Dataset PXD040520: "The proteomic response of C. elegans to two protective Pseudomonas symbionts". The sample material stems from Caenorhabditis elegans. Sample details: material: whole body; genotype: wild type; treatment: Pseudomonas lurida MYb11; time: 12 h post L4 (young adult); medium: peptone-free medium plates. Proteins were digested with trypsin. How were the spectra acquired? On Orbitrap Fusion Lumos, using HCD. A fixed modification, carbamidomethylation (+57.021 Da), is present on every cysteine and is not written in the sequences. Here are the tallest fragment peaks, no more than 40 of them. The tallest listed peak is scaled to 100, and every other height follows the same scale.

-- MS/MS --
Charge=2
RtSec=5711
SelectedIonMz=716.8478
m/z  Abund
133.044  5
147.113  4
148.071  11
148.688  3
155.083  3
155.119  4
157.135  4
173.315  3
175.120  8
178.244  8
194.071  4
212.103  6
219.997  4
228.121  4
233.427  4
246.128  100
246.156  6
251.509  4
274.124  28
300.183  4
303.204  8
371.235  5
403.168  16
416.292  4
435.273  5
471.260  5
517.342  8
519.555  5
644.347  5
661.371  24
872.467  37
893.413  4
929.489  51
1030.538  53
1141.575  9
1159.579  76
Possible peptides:
1. CIETGPNPEFIR (almost certain, 99%)
Mods: only the fixed ones
Bonds covered: 7 of 11
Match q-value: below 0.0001
Precursor neutral mass: 1431.681 Da
Residues the ladder does not order: C1-I2, P6-N7, P8-E9, F10-I11
Marked peaks: a2 = 246.128, y10 = 1159.579, y9 = 1030.538, y8 = 929.489, y7 = 872.467, b2 = 274.124, y5 = 661.371, b3 = 403.168, y10-H2O = 1141.575, y1 = 175.120, int. PN = 212.103, y5-NH3 = 644.347, a1 = 133.044, y3 = 435.273, int. GP = 155.083